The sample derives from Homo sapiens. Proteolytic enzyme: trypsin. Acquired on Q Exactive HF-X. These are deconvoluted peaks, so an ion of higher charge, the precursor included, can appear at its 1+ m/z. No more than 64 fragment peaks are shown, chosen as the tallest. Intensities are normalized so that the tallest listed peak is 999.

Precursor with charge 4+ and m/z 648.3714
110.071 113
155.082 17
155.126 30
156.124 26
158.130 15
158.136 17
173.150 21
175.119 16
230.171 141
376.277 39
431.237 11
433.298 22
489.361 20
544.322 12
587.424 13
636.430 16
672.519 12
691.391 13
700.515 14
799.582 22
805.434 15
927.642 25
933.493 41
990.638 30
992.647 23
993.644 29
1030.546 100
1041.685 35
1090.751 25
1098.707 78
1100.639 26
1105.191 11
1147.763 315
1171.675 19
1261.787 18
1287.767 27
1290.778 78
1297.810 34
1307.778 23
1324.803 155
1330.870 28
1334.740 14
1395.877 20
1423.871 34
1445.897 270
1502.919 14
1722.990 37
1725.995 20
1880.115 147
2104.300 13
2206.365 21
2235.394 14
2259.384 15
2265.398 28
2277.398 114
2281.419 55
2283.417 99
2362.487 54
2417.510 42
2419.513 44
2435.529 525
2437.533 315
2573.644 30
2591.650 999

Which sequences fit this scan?
(tmt)-K(tmt)LVQNGPEVHPGANFIQQR - firm, 99%

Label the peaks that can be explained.
175.119 y1 | 431.237 y3 | 544.322 y4 | 691.391 y5 | 805.434 y6 | 933.493 y8 | 1030.546 y9 | 587.424 b1 | 700.515 b2 | 799.582 b3 | 927.642 b4 | 1041.685 b5 | 1098.707 b6 | 1324.803 b8 | 1423.871 b9 | 1307.778 b8-NH3 | 672.519 a2 | 1395.877 a9 | 110.071 imm. H | 230.171 intact tag

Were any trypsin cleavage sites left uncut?
1, after K1.

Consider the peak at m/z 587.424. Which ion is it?
At m/z 587.424: b1, corresponding to the first residue (K), charge 1+.

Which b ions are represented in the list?
b1, b2, b3, b4, b5, b6, b8 and b9.